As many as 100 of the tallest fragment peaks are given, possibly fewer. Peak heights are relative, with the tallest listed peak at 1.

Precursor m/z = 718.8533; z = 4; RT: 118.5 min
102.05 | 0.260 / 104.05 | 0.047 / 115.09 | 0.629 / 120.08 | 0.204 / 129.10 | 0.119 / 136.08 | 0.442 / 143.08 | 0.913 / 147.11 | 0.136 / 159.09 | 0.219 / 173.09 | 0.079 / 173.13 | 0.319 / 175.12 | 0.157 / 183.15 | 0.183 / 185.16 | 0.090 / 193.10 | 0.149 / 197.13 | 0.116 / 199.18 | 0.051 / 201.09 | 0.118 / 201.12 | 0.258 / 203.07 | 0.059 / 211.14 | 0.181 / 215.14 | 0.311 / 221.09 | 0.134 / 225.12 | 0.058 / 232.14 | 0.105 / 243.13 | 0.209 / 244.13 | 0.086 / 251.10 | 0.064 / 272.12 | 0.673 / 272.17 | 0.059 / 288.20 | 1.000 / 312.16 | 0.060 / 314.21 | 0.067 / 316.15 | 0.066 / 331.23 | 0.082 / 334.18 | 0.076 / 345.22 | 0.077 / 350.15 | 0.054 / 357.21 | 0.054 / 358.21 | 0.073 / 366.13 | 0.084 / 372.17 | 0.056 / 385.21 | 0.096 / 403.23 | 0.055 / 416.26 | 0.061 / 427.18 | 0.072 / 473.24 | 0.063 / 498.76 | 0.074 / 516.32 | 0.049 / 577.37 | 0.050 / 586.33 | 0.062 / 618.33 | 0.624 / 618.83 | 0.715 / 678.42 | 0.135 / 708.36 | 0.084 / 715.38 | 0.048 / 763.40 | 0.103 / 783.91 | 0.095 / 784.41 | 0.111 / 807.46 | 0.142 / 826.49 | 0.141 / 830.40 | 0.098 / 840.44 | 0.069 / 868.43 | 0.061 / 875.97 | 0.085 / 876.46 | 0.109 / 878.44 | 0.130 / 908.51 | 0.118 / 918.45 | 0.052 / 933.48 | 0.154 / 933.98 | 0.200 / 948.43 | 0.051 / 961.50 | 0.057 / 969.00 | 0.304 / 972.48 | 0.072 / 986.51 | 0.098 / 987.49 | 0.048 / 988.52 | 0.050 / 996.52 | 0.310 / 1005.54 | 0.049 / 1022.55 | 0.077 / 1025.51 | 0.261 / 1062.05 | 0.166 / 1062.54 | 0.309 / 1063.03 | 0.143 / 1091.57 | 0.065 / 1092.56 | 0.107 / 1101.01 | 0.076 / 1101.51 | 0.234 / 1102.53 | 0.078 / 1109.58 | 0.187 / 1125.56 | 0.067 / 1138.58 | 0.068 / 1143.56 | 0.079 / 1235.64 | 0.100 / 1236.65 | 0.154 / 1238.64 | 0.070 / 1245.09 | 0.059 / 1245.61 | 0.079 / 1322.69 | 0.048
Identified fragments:
- y1+ +R, 175.12
- y2+ +I, 288.20
- y3+ +D, 403.23
- y4+ +I, 516.32
- y7+ +PNV, 826.49
- y8+ +C[Carbamidomethyl], 986.51
- y12++, 715.38
- y13++ +H, 783.91
- y14++ +L, 840.44
- y15++ +A, 875.97
- y16++ +D, 933.48
- y17++ +A, 969.00
- y18++ +W, 1062.05
- y18+++, 708.36
- y19++ +Y, 1143.56
- b2+ +AA, 143.08
- b3+ +E, 272.12
- b4+ +L, 385.21
- a2+, 115.09
- a3+, 244.13
- a4+, 357.21
- int(LSD), 316.15
- int(SDY), 366.13
- Imm-E, 102.05
- Imm-Y, 136.08
- Imm-W, 159.09
- y13++ M+1, 784.41
- y16++ M+1, 933.98
Proposed sequence: AAELSDYWADALHSLKDC[Carbamidomethyl]PNVIDIR
Probability: 99%
Chemical formula: C126H194N34O41S | Monoisotopic mass: 2871.3861 Da | Error: -0.7 ppm | Matched intensity: 41%
Likely also present: GYLEELEGGVSNTETFVAIK, charge 3, m/z 719.36; its peaks: y1+ 147.11, b2+ 221.09, y3+ 331.23, b3+ 334.18, y5+ 577.37, y6+ 678.42, y7+ 807.46, y8+ 908.51, b9+ 948.43, y9+ 1022.55, y10+ 1109.58, y13+ 1322.69

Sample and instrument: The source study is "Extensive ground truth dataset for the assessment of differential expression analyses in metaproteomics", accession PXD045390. Proteolytic enzyme: trypsin. Acquisition details: instrument Orbitrap Exploris 480, fragmentation HCD.